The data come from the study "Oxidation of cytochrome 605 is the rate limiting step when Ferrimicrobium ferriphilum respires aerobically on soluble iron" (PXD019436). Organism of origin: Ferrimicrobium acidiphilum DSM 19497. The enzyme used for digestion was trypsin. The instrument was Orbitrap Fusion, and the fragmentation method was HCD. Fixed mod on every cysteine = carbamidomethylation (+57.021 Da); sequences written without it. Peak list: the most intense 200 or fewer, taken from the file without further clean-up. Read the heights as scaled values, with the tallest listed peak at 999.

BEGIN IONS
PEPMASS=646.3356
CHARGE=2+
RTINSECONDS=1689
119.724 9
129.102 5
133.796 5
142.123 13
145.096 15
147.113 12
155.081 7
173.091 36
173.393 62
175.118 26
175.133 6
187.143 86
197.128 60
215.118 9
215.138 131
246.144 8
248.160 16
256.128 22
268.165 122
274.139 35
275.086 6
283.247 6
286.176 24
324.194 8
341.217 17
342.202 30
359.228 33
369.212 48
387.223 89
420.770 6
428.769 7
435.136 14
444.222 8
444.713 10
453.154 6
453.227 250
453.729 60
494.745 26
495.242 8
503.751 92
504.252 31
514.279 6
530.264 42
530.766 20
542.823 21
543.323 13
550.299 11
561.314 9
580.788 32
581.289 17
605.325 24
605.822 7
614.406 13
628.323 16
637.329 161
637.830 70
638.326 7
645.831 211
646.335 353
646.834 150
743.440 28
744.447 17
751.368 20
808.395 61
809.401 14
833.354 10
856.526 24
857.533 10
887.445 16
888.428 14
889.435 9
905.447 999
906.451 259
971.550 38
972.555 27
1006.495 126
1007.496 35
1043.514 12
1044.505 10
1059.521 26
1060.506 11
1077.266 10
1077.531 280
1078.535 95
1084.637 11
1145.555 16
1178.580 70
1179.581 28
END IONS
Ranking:
1) ITATPGNSFLDR | near certain, 99%
Mods: none
Elemental formula: C56H90N16O19
Calculated monoisotopic mass: 1290.6568 Da
Precursor error: -0.1 ppm
Explained intensity: 82%
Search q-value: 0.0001
Organism: Ferrimicrobium acidiphilum
Observed mass: 1290.657 Da
Matched peaks: 145.096 is int TA-CO, 155.081 is int PG, 173.091 is int TA, 175.118 is y1, 187.143 is a2, 197.128 is b2-H2O, 215.138 is b2, 256.128 is int TPG, 268.165 is b3-H2O, 274.139 is int TAT, 286.176 is b3, 359.228 is a4, 369.212 is b4-H2O, 387.223 is b4, 444.222 is y8-H2O^2+, 444.713 is y8-NH3^2+, 453.227 is y8^2+, 453.729 is y8^2+ 13C, 494.745 is y9-H2O^2+, 503.751 is y9^2+, 504.252 is y9^2+ 13C, 530.264 is y10-H2O^2+, 530.766 is y10-H2O^2+ 13C, 550.299 is y4, 580.788 is y11-H2O^2+, 581.289 is y11-H2O^2+ 13C, 637.329 is y5, 646.335 is precursor^2+, 646.834 is precursor^2+ 13C, 751.368 is y6, 808.395 is y7, 809.401 is y7 13C, 888.428 is y8-NH3, 889.435 is y8-NH3 13C, 905.447 is y8, 906.451 is y8 13C, 1006.495 is y9, 1007.496 is y9 13C, 1059.521 is y10-H2O, 1060.506 is y10-NH3, 1077.531 is y10, 1078.535 is y10 13C, 1178.580 is y11, 1179.581 is y11 13C